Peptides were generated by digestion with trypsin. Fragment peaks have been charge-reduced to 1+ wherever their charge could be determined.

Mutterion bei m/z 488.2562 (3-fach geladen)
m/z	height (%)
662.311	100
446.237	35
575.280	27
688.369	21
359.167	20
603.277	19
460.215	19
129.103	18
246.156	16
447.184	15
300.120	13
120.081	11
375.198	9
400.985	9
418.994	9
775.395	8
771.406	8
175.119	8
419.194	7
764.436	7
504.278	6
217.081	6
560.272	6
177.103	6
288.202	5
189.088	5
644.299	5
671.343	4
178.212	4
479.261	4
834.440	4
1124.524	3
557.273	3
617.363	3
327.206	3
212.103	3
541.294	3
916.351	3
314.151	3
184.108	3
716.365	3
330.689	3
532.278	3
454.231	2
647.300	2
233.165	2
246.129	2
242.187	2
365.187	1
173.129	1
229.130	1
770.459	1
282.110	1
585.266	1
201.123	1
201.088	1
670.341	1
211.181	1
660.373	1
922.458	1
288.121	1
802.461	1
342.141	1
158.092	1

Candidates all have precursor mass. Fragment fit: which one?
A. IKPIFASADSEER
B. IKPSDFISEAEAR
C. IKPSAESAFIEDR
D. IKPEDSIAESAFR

B, namely IKPSDFISEAEAR.

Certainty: 99%
Interpreted peaks: 120.081 (imm. F), 158.092 (y1-NH3), 173.129 (int(IS-CO)), 175.119 (y1), 189.088 (int(SE-CO)), 201.088 (int(EA)), 201.123 (int(IS)), 217.081 (int(SE)), 229.130 (y2-NH3), 242.187 (b2), 246.156 (y2), 282.110 (int(PSD-H2O)), 288.121 (int(SEA)), 300.120 (int(PSD)), 375.198 (y3), 446.237 (y4), 541.294 (b5), 557.273 (y5-H2O), 560.272 (int(PSDFI)), 575.280 (y5), 644.299 (y6-H2O), 647.300 (int(PSDFIS)), 660.373 (a6), 662.311 (y6), 671.343 (b6-NH3), 688.369 (b6), 775.395 (y7), 922.458 (y8), 1124.524 (y10)